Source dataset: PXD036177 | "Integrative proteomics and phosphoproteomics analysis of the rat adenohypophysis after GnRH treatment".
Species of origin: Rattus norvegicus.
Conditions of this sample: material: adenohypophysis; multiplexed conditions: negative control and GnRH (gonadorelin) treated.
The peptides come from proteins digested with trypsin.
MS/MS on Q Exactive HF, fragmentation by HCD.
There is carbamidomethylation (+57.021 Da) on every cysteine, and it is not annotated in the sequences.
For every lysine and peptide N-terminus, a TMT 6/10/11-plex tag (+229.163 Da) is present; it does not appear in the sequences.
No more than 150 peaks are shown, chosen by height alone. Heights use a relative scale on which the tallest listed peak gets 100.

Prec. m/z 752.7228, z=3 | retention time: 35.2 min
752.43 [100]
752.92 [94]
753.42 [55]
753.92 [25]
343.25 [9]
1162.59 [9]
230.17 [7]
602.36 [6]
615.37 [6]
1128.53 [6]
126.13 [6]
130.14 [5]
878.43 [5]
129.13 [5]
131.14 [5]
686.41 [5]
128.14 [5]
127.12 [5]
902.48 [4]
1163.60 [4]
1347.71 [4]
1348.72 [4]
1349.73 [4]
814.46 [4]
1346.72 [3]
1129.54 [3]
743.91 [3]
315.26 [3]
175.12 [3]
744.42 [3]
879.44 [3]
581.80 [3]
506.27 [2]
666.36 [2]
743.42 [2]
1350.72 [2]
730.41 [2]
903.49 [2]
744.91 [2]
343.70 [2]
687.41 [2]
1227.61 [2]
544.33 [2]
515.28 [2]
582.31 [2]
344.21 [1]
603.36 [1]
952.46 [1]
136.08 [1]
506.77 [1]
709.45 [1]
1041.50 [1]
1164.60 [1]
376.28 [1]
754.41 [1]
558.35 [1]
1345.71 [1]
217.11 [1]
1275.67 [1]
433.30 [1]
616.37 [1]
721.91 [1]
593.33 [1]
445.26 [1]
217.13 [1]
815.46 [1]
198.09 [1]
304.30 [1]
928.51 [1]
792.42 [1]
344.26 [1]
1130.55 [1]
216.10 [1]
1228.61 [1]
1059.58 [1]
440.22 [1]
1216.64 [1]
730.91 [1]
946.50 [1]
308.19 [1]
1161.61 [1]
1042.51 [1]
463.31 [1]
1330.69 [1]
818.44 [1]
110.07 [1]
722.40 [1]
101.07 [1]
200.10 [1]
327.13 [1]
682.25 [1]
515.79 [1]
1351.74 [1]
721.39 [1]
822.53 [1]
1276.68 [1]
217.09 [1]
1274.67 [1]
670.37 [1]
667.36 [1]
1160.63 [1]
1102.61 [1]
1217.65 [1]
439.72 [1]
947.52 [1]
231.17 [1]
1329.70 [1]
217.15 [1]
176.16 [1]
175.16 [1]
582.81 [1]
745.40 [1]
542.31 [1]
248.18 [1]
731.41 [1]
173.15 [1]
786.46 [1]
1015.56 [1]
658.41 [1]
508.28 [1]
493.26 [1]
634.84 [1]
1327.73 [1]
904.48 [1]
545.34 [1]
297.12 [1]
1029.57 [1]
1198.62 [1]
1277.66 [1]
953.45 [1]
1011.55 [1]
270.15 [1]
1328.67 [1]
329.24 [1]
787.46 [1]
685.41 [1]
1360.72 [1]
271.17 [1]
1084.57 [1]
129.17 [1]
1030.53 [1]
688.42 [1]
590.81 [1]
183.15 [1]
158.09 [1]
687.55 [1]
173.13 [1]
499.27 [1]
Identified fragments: y1 = 175.12, y5 = 666.36, y7 = 878.43, y7++ = 439.72, y8 = 1041.50, y9 = 1128.53, y10 = 1227.61, b1 = 329.24, b4 = 544.33, b5 = 615.37, b6 = 686.41, b7 = 814.46, b8 = 928.51, b9 = 1029.57, y1-NH3 = 158.09, b9-H2O = 1011.55, b11-NH3 = 1198.62, b12-H2O = 1360.72, a6 = 658.41, SGA-H2O internal = 198.09, GAA internal = 200.10, SGA internal = 216.10, PDN internal = 327.13, Imm-Q = 101.07, Imm-Y = 136.08, cleaved tag = 230.17, reporter ion = 126.13, reporter ion = 127.12, reporter ion = 128.14, reporter ion = 129.13, reporter ion = 130.14, reporter ion = 131.14, cleaved tag 13C = 231.17, b4 13C = 545.34, b5 13C = 616.37, y5 13C = 667.36, b6 13C = 687.41, b6 13C2 = 688.42, b7 13C = 815.46, y7 13C = 879.44, y8 13C = 1042.51, y9 13C = 1129.54, y9 13C2 = 1130.55, y10 13C = 1228.61
Hits: {"VSGAAAQNTVSYPDNLTYR": "near certain"}
Formula: C95[13C]4H155N26[15N]O33 | Theoretical neutral mass: 2255.1385 Da | Bond coverage: 12 of 18